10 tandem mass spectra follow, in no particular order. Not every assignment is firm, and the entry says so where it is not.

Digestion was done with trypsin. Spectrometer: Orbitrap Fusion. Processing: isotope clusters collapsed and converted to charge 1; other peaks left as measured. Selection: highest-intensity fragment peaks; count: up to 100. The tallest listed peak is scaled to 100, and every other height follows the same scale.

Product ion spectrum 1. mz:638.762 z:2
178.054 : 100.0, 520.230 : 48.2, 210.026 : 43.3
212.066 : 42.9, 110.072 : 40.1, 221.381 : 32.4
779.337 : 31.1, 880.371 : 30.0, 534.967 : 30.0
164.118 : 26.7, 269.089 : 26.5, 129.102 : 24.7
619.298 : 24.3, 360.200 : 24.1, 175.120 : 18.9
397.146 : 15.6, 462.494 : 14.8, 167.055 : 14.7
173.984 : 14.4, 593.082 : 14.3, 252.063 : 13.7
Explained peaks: y1 175.120 | y3 360.200 | y4 520.230 | y5 619.298 | y6 779.337 | y7 880.371 | b2 212.066 | b3 269.089 | b4 397.146 | b3-NH3 252.063
ID: N[Ammonia-loss]NGQTC[Carbamidomethyl]VC[Carbamidomethyl]ANR
Chance of being right: 35%
Other possibilities: NN[Ammonia-loss]GQTC[Carbamidomethyl]VC[Carbamidomethyl]ANR [35%]
Measured neutral mass: 1275.509 Da

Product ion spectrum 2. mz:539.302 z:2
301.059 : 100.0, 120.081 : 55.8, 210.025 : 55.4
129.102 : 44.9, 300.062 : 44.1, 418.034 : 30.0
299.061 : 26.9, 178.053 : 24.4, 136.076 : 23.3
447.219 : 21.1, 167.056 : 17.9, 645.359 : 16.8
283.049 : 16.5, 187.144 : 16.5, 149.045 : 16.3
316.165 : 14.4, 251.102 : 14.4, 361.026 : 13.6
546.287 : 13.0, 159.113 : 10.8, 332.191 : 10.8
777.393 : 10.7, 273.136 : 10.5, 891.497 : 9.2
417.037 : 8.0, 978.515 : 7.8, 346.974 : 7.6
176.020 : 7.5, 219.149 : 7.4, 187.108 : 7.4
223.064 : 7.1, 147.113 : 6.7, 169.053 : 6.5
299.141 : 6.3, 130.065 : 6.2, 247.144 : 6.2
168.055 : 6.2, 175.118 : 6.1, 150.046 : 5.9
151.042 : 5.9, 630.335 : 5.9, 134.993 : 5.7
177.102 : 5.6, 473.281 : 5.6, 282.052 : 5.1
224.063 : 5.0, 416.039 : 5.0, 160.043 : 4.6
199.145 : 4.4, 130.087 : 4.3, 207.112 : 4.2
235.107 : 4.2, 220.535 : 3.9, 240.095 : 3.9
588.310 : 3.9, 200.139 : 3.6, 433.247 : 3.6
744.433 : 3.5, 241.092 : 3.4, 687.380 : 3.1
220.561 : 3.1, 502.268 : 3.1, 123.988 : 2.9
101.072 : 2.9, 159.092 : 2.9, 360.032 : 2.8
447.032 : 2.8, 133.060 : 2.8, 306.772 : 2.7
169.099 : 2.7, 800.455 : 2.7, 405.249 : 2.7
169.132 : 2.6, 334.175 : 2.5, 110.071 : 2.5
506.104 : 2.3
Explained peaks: y1 147.113 | y3 332.191 | y4 447.219 | y5 546.287 | y6 645.359 | y7 744.433 | y8 891.497 | y9 978.515 | b2 187.108 | b3 334.175 | b4 433.247 | y1-H2O 129.102 | y1-NH3 130.087 | b2-H2O 169.099 | b3-H2O 316.165 | a2 159.113 | a4 405.249 | imm Q 101.072 | imm F 120.081
ID: VSFVVVN[Deamidated]GQK
Chance of being right: 99%
Other possibilities: n/a
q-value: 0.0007 | Measured neutral mass: 1076.589 Da

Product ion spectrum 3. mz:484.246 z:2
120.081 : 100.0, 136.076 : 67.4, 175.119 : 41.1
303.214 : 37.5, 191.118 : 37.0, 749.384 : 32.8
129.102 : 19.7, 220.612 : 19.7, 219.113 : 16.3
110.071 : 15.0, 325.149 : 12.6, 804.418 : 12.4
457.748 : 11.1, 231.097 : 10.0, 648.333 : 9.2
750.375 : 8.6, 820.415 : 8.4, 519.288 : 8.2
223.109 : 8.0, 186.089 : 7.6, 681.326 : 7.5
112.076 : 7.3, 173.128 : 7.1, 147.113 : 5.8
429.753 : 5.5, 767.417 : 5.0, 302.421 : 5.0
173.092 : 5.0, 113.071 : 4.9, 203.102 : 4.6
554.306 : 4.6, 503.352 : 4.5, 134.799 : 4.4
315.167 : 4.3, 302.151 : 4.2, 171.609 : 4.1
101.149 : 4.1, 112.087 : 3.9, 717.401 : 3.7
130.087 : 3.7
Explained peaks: y1 175.119 | y2 303.214 | y4 519.288 | y5 648.333 | y6 749.384 | y7 820.415 | b2 219.113 | b3-H2O 302.151 | a2 191.118 | AT internal 173.092 | TE-CO internal 203.102 | TE internal 231.097 | imm R-NH3 112.087 | imm F 120.081
ID: FATETDKR
Chance of being right: 99%
Other possibilities: n/a
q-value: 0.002 | Measured neutral mass: 966.477 Da

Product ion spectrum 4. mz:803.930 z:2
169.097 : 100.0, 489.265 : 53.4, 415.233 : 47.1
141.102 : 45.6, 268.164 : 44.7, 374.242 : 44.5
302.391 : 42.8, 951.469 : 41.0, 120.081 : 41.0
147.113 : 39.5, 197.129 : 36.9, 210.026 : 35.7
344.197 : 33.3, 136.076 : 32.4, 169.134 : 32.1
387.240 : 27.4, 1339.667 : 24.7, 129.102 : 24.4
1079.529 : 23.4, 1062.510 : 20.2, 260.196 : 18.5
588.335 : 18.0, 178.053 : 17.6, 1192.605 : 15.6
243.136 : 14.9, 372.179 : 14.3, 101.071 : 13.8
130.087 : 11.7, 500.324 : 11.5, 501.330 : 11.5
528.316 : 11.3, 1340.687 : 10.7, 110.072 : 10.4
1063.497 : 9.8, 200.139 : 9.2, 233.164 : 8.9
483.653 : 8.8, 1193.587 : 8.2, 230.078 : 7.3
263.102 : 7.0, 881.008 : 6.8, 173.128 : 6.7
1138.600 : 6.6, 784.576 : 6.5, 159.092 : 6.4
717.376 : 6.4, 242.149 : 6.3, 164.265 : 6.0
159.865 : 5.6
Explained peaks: y1 147.113 | y2 260.196 | y3 374.242 | y4 489.265 | y5 588.335 | y6 717.376 | y8 951.469 | y9 1079.529 | y10 1192.605 | y11 1339.667 | b2 169.097 | b3 268.164 | b4 415.233 | b5 528.316 | y1-H2O 129.102 | y1-NH3 130.087 | y9-NH3 1062.510 | a2 141.102 | a4 387.240 | a5 500.324 | PV-CO internal 169.134 | PV internal 197.129 | N[Deamidated]N internal 230.078 | IQ internal 242.149 | PVF internal 344.197 | imm Q 101.071 | imm F 120.081
ID: APVFIQSFEVN[Deamidated]NLK
Chance of being right: 85%
Other possibilities: APVFIQSFEVNN[Deamidated]LK [15%]
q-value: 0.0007 | Measured neutral mass: 1605.845 Da

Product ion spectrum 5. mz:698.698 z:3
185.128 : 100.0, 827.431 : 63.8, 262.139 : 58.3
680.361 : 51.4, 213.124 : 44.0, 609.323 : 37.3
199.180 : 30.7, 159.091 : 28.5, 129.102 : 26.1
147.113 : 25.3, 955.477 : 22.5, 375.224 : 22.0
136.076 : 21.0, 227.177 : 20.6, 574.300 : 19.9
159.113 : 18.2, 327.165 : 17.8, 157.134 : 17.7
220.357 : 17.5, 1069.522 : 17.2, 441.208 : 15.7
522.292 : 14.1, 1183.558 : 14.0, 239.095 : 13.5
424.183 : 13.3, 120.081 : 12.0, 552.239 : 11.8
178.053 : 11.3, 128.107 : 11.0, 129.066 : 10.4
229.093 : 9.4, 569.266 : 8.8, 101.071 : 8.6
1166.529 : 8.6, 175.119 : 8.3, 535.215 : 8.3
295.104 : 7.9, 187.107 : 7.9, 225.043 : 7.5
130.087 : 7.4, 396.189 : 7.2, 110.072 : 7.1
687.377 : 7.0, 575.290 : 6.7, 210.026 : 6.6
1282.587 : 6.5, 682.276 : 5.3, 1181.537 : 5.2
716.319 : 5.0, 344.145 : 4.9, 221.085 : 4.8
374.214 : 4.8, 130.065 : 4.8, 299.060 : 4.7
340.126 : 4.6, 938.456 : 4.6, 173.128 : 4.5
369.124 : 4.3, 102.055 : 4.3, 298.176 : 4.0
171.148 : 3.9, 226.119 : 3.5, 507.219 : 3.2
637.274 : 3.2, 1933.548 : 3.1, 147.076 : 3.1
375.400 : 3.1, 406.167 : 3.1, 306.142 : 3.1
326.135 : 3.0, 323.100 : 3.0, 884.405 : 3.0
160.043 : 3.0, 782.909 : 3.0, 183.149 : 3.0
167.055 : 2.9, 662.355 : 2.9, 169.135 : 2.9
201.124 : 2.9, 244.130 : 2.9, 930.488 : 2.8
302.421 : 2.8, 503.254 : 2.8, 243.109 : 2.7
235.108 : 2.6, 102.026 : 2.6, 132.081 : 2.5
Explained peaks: y1 175.119 | y3 374.214 | y4 503.254 | y5 574.300 | y6 687.377 | y10 1181.537 | y11 1282.587 | b2 227.177 | a2 199.180 | imm Q 101.071 | imm E 102.055 | imm Y 136.076
ID: LLVDELKTSDEYLAEQAR with an M+1 precursor
Chance of being right: 90%
Other possibilities: n/a
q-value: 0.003 | Measured neutral mass: 2093.072 Da (M+1 peak)

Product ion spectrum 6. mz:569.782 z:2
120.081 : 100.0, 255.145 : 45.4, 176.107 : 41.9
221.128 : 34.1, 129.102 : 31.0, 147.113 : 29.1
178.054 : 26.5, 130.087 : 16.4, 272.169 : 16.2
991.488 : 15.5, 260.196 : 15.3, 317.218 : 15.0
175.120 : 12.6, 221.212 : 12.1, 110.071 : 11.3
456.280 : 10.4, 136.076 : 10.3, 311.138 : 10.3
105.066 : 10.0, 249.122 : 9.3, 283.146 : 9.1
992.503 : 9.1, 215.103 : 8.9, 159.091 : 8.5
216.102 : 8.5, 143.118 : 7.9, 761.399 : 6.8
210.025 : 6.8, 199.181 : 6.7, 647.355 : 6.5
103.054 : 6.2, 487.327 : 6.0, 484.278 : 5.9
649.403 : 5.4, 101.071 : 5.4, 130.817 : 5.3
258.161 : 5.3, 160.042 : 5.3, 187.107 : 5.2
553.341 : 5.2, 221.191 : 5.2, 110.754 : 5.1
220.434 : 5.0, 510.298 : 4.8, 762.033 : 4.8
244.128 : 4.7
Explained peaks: y1 147.113 | y2 260.196 | y3 317.218 | y5 487.327 | y6 647.355 | y7 761.399 | y9 991.488 | b2 249.122 | y1-H2O 129.102 | y1-NH3 130.087 | a2 221.128 | imm F 120.081
ID: FTENC[Carbamidomethyl]GIGIK
Chance of being right: 99%
Other possibilities: n/a
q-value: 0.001 | Measured neutral mass: 1137.549 Da

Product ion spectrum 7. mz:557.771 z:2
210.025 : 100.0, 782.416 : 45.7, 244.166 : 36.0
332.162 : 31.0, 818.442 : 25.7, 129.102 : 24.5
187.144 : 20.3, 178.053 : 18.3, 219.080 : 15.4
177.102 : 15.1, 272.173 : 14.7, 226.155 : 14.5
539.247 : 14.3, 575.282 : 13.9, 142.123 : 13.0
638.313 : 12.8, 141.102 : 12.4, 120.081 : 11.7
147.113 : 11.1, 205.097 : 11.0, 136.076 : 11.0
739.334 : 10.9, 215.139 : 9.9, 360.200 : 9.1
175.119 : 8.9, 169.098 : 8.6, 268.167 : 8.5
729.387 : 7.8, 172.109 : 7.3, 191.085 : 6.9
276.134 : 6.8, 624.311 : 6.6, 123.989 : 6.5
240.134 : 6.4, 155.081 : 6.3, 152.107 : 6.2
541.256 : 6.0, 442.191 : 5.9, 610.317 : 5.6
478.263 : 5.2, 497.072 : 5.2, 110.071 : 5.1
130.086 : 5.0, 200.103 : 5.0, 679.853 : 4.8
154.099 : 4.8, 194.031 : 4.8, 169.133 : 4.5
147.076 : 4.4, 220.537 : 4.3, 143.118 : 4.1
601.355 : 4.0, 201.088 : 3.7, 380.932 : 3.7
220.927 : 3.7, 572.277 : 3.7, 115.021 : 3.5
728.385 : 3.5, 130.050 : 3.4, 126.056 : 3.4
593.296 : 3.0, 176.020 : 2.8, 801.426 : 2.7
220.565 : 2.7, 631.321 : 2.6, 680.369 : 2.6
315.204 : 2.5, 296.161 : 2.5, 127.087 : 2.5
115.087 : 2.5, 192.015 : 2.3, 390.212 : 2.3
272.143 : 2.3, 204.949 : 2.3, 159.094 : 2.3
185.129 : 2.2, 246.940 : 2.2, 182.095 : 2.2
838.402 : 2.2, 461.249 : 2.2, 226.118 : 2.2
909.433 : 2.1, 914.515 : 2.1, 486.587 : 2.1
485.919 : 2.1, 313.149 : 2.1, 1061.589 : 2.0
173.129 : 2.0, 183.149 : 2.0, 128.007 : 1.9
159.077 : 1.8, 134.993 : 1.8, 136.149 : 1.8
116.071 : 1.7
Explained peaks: y1 175.119 | y4 390.212 | y5 461.249 | y6 624.311 | y7 739.334 | y8 838.402 | y9 909.433 | b2 205.097 | b3 276.134 | a2 177.102 | imm F 120.081 | imm Y 136.076
ID: GFAVDYAGASR with an M+1 precursor
Chance of being right: 90%
Other possibilities: n/a
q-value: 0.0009 | Measured neutral mass: 1113.527 Da (M+1 peak)

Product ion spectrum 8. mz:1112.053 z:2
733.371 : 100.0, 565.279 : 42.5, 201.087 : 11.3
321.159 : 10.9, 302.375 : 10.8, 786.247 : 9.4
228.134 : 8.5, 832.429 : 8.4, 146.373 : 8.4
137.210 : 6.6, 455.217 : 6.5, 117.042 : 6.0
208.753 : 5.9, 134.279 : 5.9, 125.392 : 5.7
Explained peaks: y2 321.159 | y4 565.279 | y6 733.371 | b2 201.087
ID: EAVEATGAEASVIYVPAPFC[Propionamide]K
Chance of being right: 40%
Other possibilities: n/a
Measured neutral mass: 2222.091 Da

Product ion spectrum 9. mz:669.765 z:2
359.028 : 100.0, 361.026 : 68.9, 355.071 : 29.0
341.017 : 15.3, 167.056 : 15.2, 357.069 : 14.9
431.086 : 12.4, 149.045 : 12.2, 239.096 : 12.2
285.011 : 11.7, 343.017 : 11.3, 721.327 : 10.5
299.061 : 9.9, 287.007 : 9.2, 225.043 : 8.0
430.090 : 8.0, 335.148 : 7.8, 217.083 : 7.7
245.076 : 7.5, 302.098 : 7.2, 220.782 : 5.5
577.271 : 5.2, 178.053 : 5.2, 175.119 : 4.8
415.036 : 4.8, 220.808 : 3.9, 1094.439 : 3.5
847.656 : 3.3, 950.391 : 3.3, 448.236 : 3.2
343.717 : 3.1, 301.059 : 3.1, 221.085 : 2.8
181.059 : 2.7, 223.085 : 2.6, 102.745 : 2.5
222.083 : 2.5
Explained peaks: y1 175.119 | y2 335.148 | y3 448.236 | y4 577.271 | y6 721.327 | y8 950.391 | y10 1094.439 | b2 245.076 | b3 302.098 | a2 217.083
ID: DEGSNDGSEIC[Carbamidomethyl]R
Chance of being right: 90%
Other possibilities: n/a
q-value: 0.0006 | Measured neutral mass: 1337.515 Da

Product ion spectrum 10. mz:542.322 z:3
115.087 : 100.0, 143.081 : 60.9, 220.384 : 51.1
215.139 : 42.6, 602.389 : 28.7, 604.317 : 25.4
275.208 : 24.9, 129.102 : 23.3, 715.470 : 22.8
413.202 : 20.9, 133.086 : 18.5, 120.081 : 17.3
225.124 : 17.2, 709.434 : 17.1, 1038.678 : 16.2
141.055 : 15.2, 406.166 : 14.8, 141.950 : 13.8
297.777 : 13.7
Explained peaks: y2 275.208 | y5 602.389 | y6 715.470 | b2 143.081 | y1-H2O 129.102 | a2 115.087 | LDSP internal 413.202
ID: AAELDSPLLLLVDKK
Chance of being right: 90%
Other possibilities: n/a
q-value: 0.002 | Measured neutral mass: 1623.944 Da